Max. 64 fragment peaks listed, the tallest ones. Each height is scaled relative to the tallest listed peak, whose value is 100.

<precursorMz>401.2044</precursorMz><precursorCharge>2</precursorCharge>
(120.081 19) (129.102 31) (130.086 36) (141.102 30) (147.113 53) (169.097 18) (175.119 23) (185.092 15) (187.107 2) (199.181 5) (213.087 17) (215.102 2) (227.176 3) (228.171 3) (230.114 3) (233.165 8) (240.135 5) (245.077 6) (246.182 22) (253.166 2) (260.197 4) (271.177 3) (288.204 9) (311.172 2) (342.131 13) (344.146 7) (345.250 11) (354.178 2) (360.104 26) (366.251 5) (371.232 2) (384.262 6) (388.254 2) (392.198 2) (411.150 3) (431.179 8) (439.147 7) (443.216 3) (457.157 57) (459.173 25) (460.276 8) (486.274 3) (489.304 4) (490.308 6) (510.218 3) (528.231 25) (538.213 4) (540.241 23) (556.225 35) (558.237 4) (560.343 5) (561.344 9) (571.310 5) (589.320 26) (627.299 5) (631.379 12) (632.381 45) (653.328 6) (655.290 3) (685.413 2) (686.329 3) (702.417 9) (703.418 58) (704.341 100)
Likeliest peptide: PDEDVVK (prob. 99%)
PTMs: none | Formula: C34H56N8O14 | Mass error: +3.3 ppm | Bonds covered: 6 of 6 | Source protein: Methyl-coenzyme M reductase subunit gamma (mcrG, Q6LWZ6) | Location: 35-41 | Taxon: Methanococcus maripaludis | Neutral mass: 800.394 Da | Termini: one end was not made by the enzyme
Interpreted peaks: y1-H2O (129.102); y1-NH3 (130.086); y1 (147.113); a2 (185.092); internal DV-CO (187.107); b2 (213.087); internal DV (215.102); y2-H2O (228.171); internal DE (245.077); y2 (246.182); b3 (342.131); internal EDV (344.146); y3 (345.250); internal DED (360.104); parent-H2O(2+) (392.198); b4-H2O (439.147); internal EDVV (443.216); b4 (457.157); internal DEDV (459.173); y4 (460.276); a5 (528.231); b5-H2O (538.213); b5 (556.225); y5-H2O (571.310); y5 (589.320); a6 (627.299); b6 (655.290); y6 (704.341)

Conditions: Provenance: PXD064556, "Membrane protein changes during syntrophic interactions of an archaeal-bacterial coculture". Species listed for the study: Nitratidesulfovibrio vulgaris str. Hildenborough and Methanococcus maripaludis S2. Proteins were proteolysed with trypsin. The instrument in this experiment was Orbitrap Exploris 480; ions were fragmented by HCD.